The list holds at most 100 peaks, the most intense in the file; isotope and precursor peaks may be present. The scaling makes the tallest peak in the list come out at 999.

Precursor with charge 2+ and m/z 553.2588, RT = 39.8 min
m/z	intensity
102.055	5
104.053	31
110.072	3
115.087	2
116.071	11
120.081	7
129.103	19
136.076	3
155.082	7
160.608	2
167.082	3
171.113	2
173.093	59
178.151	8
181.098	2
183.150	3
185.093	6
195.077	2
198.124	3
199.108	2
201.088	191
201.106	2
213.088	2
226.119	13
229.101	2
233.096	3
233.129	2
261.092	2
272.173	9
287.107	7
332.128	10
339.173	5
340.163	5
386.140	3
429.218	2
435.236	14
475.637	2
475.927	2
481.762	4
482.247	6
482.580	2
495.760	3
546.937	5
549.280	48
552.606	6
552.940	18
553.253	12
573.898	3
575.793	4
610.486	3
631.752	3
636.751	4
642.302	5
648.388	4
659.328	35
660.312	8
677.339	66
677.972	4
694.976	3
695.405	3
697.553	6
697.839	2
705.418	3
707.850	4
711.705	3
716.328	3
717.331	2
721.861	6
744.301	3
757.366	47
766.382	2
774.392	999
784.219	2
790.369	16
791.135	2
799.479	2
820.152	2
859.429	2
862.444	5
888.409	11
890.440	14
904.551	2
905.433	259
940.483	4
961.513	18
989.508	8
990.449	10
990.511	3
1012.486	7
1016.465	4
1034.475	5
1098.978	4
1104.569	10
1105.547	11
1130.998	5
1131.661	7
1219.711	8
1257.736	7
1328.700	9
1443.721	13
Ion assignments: imm. E = 102.055, imm. M = 104.053, y1 = 116.071, imm. Y = 136.076, a2 = 173.093, internal PQ-CO = 198.124, b2 = 201.088, internal MP-CO = 201.106, internal PQ = 226.119, internal MP = 229.101, internal EM-CO = 233.096, internal EM = 261.092, y2 = 272.173, b3 = 332.128, y5²⁺ = 339.173, internal PQN = 340.163, y3 = 435.236, y4 = 549.280, internal PQNYR = 659.328, y5-NH3 = 660.312, y5 = 677.339, y6-NH3 = 757.366, y6 = 774.392, y7-NH3 = 888.409, y7 = 905.433, b8 = 990.449, y8-H2O = 1016.465, y8 = 1034.475
Peptide call: AEMPQNYRP
Assignment confidence: confident, 99%
Modifications: none
Chemical formula: C47H72N14O15S
Error: +0.7 ppm
Bonds covered: 8 of 8
Protein: E3 ubiquitin/ISG15 ligase TRIM25 (TRIM25, Q14258)
Location: 482-490
Order taken from the database: none

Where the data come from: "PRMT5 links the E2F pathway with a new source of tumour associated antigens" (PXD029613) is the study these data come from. The sample comes from Homo sapiens. Sample conditions: strain: HCT116; material: colon cancer cells. Protease treatment was omitted before the peptides were measured. The instrument used was Orbitrap Fusion Lumos.